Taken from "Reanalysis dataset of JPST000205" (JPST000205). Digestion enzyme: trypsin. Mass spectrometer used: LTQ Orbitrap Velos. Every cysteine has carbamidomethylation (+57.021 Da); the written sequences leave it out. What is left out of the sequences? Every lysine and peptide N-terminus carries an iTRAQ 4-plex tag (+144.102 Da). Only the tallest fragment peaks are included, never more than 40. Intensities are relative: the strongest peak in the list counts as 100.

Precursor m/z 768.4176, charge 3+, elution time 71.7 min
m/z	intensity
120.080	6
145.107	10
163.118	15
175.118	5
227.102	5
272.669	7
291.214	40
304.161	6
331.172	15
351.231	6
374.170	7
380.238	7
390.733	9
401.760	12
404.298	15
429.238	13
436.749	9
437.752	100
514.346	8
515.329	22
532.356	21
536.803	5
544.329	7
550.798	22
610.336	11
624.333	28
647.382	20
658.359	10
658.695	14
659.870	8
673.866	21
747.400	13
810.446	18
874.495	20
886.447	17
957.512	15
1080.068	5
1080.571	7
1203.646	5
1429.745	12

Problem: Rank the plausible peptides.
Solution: ADKRDPEFVFYDQLK
Confidence in the match: confident, 99%

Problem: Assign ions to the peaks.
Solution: {"b5++": 437.752, "y1+": 291.214, "b8++": 624.333, "b7++": 550.798, "y3-NH3+": 515.329, "y3+": 532.356, "b9++": 673.866, "b5+": 874.495, "y4+": 647.382, "y5+": 810.446, "b12++": 886.447, "y2+": 404.298, "b2+": 331.172, "y6+": 957.512, "y13+++ isotope": 658.695, "b10++": 747.400, "b5-NH3++": 429.238, "y10+": 1429.745, "cleaved tag": 145.107, "y13+++": 658.359, "y3-H2O+": 514.346, "internal PEF": 374.170, "b4++": 380.238, "internal DKR": 544.329, "immonium F": 120.080, "internal PE": 227.102, "y8+": 1203.646}